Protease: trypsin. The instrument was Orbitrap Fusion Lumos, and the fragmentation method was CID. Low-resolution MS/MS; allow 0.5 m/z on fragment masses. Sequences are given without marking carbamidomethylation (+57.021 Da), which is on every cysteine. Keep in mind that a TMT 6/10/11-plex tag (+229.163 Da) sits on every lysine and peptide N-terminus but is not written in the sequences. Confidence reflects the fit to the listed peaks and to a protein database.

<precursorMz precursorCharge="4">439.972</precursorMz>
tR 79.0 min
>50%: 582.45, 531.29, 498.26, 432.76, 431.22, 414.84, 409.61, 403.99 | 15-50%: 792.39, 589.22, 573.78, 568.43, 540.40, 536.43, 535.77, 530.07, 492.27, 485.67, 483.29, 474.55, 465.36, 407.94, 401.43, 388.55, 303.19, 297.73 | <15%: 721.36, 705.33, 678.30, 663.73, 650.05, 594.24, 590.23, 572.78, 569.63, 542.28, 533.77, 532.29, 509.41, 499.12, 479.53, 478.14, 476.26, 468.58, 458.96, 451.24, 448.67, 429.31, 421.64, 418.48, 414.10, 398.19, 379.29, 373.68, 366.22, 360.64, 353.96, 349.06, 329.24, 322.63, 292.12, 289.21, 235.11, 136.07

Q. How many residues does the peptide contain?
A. 13 amino acid residues.

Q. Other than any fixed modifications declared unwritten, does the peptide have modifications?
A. No.

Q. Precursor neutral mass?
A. Applying (m/z − 1.00728) × 4 yields 1755.859 Da.

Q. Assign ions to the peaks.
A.
- 303.19: y_3 +AGR
- 431.22: y_4 +Q
- 594.24: y_5 +Y
- 297.73: y_5^2+
- 366.22: y_6^2+ +H
- 414.84: y_7^2+ +P
- 483.29: y_8^2+ +H
- 540.40: y_9^2+ +N
- 409.61: y_10^3+ +F
- 329.24: b_1 +V
- 531.29: b_3 +SD
- 678.30: b_4 +F
- 792.39: b_5 +N
- 465.36: b_6^2+ +H
- 582.45: b_8^2+ +PH
- 663.73: b_9^2+ +Y
- 485.67: b_10^3+ +Q
- 398.19: b_2-H2O
- 136.07: immonium Y
- 532.29: b_3 M+1

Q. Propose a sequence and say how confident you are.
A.
- VSDFNHPHYQAGR, 0.99

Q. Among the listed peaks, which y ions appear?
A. y3, y4, y5, y6, y7, y8, y9 and y10.

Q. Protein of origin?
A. Cytosolic non-specific dipeptidase (Cndp2, Q6Q0N1), residues 386 to 398; the same sequence is also encoded elsewhere (other genes: 1).

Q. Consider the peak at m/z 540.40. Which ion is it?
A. The peak at m/z 540.40 is y_9^2+: the last 9 residues (NHPHYQAGR), charge 2+.

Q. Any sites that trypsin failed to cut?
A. None present.